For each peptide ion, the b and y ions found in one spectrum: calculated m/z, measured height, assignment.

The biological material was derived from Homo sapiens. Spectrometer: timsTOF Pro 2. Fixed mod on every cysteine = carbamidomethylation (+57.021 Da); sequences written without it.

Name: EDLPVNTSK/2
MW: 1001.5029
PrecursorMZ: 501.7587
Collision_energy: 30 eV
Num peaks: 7
335.193 77 y3
358.161 46 b3
449.235 27 y4
548.304 64 y5
645.357 100 y6
758.441 48 y7
873.468 53 y8

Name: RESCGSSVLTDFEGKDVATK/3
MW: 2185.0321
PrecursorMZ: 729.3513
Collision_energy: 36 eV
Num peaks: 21
331.198 38 y6++
418.266 53 y4
488.729 9 b9++
497.764 67 y9++
539.253 100 b10++
555.277 9 y10++
590.235 9 b5
596.767 21 b11++
605.801 25 y11++
662.343 10 y12++
677.267 12 b6
718.409 56 y7
764.299 32 b7
863.368 57 b8
976.452 40 b9
994.520 18 y9
1077.499 10 b10
1109.547 21 y10
1192.526 46 b11
1210.595 29 y11
1323.679 18 y12

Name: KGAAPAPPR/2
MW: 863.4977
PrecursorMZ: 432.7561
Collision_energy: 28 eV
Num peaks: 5
369.224 51 y3
537.314 13 y5
608.352 68 y6
679.389 11 y7
736.410 100 y8

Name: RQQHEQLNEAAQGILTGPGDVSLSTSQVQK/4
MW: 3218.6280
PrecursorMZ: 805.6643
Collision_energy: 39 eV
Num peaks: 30
374.240 23 y3
404.196 46 b6++
445.751 48 y8++
460.738 41 b7++
502.298 39 y4
517.760 56 b8++
550.284 91 b4
582.281 21 b9++
589.330 45 y5
617.800 100 b10++
653.318 65 b11++
673.352 52 y13++
679.327 47 b5
690.378 27 y6
717.348 30 b12++
745.858 57 b13++
777.410 9 y7
802.400 9 b14++
807.386 47 b6
858.942 36 b15++
890.494 30 y8
909.466 16 b16++
937.977 41 b17++
977.526 22 y9
1072.528 75 b20++
1076.595 8 y10
1163.555 45 b9
1191.622 22 y11
1305.629 38 b11
1345.696 16 y13

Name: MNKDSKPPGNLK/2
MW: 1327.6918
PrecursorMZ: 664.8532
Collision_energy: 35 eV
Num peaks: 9
374.186 28 b3
431.261 37 y4
489.213 66 b4
625.367 100 y6
704.340 47 b6
753.462 28 y7
840.494 14 y8
955.521 32 y9
1083.616 28 y10

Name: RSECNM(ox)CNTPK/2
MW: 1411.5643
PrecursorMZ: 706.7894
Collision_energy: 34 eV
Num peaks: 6
244.166 100 y2
345.213 46 y3
373.183 93 b3
533.214 63 b4
647.257 29 b5
1040.396 12 y8

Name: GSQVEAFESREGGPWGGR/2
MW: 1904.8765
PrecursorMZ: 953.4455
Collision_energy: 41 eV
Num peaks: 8
289.162 80 y3
475.241 61 y4
572.267 49 b6
935.411 89 b9
1277.576 29 b12
1334.597 12 b13
1334.624 57 y12
1431.650 100 b14

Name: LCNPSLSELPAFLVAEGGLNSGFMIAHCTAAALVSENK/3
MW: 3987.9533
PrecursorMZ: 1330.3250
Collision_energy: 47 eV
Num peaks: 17
274.122 43 b2
477.230 16 y4
485.218 8 b4
572.250 32 b5
650.819 36 y12++
686.338 8 y13++
772.366 22 b7
901.408 8 b8
1014.492 33 b9
1111.545 36 b10
1189.067 19 y23++
1224.586 36 y24++
1330.662 100 y26++
1442.735 18 b13
1488.241 35 y29++
1544.783 36 y30++
1652.821 9 y32++

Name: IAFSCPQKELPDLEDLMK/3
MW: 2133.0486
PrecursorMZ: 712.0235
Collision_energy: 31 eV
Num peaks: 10
480.739 70 y8++
531.258 91 b9++
587.800 100 b10++
748.391 98 y6
778.405 89 y13++
932.466 20 b8
960.471 80 y8
975.471 43 y16++
1010.990 75 y17++
1061.508 38 b9

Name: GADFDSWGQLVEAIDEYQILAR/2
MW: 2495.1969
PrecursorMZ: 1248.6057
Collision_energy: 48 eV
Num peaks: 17
246.156 12 y2
359.240 34 y3
472.324 24 y4
593.220 57 b6
600.383 59 y5
763.446 29 y6
779.299 41 b7
1007.516 54 y8
1077.464 14 b10
1120.600 100 y9
1176.532 28 b11
1191.637 31 y10
1305.575 12 b12
1320.679 11 y11
1419.748 33 y12
1489.696 13 b14
1660.891 41 y14

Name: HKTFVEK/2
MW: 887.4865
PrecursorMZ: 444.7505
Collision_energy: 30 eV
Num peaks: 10
266.161 29 b2
276.155 38 y2
367.209 10 b3
375.224 52 y3
514.277 70 b4
522.292 11 y4
613.346 86 b5
623.340 58 y5
742.388 22 b6
751.435 100 y6

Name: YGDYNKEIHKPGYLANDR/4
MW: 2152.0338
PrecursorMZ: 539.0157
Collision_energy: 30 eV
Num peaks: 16
336.119 38 b3
404.189 46 y3
453.227 40 y8++
475.226 79 y4
517.275 52 y9++
560.757 20 b9++
585.804 35 y10++
588.310 61 y5
673.330 75 b11++
751.373 30 y6
770.915 54 y13++
808.395 53 y7
905.448 100 y8
983.447 10 b8
1033.542 28 y9
1120.506 21 b9